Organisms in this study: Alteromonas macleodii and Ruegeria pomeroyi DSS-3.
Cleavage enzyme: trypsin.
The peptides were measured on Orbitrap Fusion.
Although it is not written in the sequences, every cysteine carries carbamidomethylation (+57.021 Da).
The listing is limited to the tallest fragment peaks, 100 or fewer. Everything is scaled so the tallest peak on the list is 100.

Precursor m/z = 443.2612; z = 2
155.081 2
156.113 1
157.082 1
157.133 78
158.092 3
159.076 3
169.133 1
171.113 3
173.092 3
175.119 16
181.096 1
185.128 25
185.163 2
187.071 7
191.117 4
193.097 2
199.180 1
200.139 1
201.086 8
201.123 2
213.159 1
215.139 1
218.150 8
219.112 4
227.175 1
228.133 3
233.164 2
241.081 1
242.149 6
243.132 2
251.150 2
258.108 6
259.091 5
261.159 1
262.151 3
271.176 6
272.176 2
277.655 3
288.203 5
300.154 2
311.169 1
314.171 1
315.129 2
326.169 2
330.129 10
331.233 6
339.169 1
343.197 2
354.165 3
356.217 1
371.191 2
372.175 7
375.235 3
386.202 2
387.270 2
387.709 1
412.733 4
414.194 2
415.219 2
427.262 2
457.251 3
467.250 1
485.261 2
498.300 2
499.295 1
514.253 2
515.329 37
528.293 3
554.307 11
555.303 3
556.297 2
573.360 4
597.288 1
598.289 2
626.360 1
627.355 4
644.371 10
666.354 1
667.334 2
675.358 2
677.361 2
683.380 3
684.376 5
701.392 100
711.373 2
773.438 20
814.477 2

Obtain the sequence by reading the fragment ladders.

Charge 2+ and m/z 443.2612 put the neutral mass of the precursor at 884.508 Da.

y ladder, starting at 19.018 for water plus a proton, read from the C-terminus:
y1 175.119: +156.101 = R
y2 288.203: +113.084 = L/I
y3 387.270: +99.067 = V
y ion 515.329: +128.059 = a mass that would fit Q, or A + G
y ion 644.371: +129.042 = E
y ion 701.392: +57.021 = G
y ion 814.477: +113.085 = L/I
Intact peptide (MH+) less the final y ion: 71.04 = A

In the b series, reading runs from the N-terminus and begins at a proton (1.007):
b2 185.128: +184.121 = a mass that would fit A + L/I
b3 242.149: +57.021 = G
b4 371.191: +129.042 = E

Reading, N- to C-terminus: ALGE[128.059]VLR (unresolved stretches are given as masses). Mass does not tell L from I, so L stands for either.

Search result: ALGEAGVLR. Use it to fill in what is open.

AG accounts for the 128.059 gap (calc. 128.059).
Its calculated mass is 884.508 Da, and the precursor gives 884.508.

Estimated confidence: high, 99%
Peak labels: 175.119 is y1; 288.203 is y2; 387.270 is y3; 515.329 is y5; 644.371 is y6; 701.392 is y7; 814.477 is y8; 185.128 is b2; 242.149 is b3; 371.191 is b4; 158.092 is y1-NH3; 271.176 is y2-NH3; 427.262 is y4-NH3; 498.300 is y5-NH3; 626.360 is y6-H2O; 683.380 is y7-H2O; 157.133 is a2; 343.197 is a4; 159.076 is int(GE-CO); 171.113 is int(LG); 173.092 is int(EA-CO); 185.163 is int(VL-CO); 187.071 is int(GE); 201.086 is int(EA); 213.159 is int(VL); 228.133 is int(AGV); 258.108 is int(GEA); 300.154 is int(LGE); 315.129 is int(GEAG)
Looks chimeric with: IAEELIAK (2+, m/z 443.77): 218.150 is y2; 314.171 is b3; 331.233 is y3; 556.297 is b5; 573.360 is y5; 773.438 is y7